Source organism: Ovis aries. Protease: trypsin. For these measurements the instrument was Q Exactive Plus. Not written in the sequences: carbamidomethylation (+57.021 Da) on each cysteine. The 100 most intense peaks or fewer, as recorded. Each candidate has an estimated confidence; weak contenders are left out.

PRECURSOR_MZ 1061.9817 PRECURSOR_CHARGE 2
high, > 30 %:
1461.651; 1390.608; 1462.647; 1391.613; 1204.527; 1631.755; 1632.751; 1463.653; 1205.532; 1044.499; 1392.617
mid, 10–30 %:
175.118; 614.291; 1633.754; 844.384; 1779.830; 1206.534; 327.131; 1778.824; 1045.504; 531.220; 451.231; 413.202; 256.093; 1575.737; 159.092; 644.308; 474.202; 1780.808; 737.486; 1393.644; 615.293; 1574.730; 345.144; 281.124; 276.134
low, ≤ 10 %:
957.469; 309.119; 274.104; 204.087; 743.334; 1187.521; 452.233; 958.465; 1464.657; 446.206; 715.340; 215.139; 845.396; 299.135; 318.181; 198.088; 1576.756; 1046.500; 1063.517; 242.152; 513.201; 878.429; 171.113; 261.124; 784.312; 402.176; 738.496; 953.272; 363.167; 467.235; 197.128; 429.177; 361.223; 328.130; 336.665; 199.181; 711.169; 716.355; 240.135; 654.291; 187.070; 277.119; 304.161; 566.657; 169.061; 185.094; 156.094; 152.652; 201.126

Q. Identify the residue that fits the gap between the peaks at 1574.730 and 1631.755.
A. The step is 57.025; glycine (G) has residue mass 57.021 and matches it.

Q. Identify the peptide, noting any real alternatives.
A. {"EGSAFGLAWCSLTEYFER": "99%"}

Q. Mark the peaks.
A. 159.092 is immonium W, 169.061 is b2-H2O, 171.113 is GL internal, 175.118 is y1, 187.070 is b2, 197.128 is LT-H2O internal, 215.139 is LT internal, 242.152 is GLA internal, 256.093 is b3-H2O, 274.104 is b3, 276.134 is AFG internal, 277.119 is FE internal, 304.161 is y2, 318.181 is FGL internal, 327.131 is b4-H2O, 345.144 is b4, 363.167 is GSAF internal, 451.231 is y3, 452.233 is y3 13C, 474.202 is b5-H2O, 531.220 is b6-H2O, 614.291 is y4, 615.293 is y4 13C, 644.308 is b7-H2O, 715.340 is b8-H2O, 743.334 is y5, 844.384 is y6, 957.469 is y7, 958.465 is y7 13C, 1044.499 is y8, 1045.504 is y8 13C, 1046.500 is y8 13C2, 1204.527 is y9, 1205.532 is y9 13C, 1206.534 is y9 13C2, 1390.608 is y10, 1391.613 is y10 13C, 1392.617 is y10 13C2, 1461.651 is y11, 1462.647 is y11 13C, 1463.653 is y11 13C2, 1464.657 is y11 13C3, 1574.730 is y12, 1575.737 is y12 13C, 1631.755 is y13, 1632.751 is y13 13C, 1633.754 is y13 13C2, 1778.824 is y14, 1779.830 is y14 13C